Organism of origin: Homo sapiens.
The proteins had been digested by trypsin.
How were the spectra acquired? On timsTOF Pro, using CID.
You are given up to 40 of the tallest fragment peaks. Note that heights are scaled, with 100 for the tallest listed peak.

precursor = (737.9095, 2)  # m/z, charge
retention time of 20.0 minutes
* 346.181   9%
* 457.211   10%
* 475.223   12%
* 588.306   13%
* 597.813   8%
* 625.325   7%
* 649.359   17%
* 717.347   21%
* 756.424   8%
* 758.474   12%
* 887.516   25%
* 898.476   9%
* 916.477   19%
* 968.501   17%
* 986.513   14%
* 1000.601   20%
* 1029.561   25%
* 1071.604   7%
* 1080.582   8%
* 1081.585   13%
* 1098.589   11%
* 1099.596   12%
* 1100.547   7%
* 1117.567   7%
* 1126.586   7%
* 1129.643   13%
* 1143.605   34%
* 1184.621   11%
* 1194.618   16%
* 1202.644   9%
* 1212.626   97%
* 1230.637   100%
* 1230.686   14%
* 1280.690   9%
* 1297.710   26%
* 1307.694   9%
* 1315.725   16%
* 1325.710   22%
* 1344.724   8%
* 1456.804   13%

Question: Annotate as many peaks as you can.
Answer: 758.474 is y_7; 887.516 is y_8 +E; 1000.601 is y_9 +L; 1129.643 is y_10 +E; 1230.686 is y_11 +T; 346.181 is b_3 +MLT; 475.223 is b_4 +E; 588.306 is b_5 +L; 717.347 is b_6 +E; 916.477 is b_8 +KA; 1029.561 is b_9 +L; 1143.605 is b_10 +N; 1230.637 is b_11 +S; 457.211 is b_4-H2O; 898.476 is b_8-H2O; 1126.586 is b_10-NH3; 1212.626 is b_11-H2O; 1325.710 is b_12-H2O; 1202.644 is a_11

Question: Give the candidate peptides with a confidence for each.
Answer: MLTELEKALNSII
Probability: 0.99
Other candidates: -